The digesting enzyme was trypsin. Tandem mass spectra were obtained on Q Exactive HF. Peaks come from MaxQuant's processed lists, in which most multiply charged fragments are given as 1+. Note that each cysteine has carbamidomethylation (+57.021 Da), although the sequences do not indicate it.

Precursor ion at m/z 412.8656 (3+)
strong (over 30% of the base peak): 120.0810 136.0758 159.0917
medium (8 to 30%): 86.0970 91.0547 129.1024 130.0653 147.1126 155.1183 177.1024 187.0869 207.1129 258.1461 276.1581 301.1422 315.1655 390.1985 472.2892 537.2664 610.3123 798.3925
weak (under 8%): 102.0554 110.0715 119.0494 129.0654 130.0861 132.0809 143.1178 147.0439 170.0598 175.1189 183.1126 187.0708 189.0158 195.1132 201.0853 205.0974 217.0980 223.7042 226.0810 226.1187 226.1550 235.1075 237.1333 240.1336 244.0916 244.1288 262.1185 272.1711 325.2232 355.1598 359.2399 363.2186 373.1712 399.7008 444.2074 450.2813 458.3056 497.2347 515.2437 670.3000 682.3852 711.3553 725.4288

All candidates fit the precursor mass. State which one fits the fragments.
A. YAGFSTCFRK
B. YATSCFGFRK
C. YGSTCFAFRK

It is A, YAGFSTCFRK. Looking at matched b and y ions, we get 8 for A, 4 for B and 3 for C.

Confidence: 0.99
Peak annotations:
- Imm-F, 120.0810
- internal AG, 129.0654
- y1-H2O, 129.1024
- y1-NH3, 130.0861
- Imm-Y, 136.0758
- y1, 147.1126
- internal GF-CO, 177.1024
- internal GF, 205.0974
- a2, 207.1129
- b2-H2O, 217.0980
- b2, 235.1075
- y6(2+), 399.7008
- y3, 450.2813
- y9(2+), 537.2664
- y4, 610.3123
- y5, 711.3553
- y6, 798.3925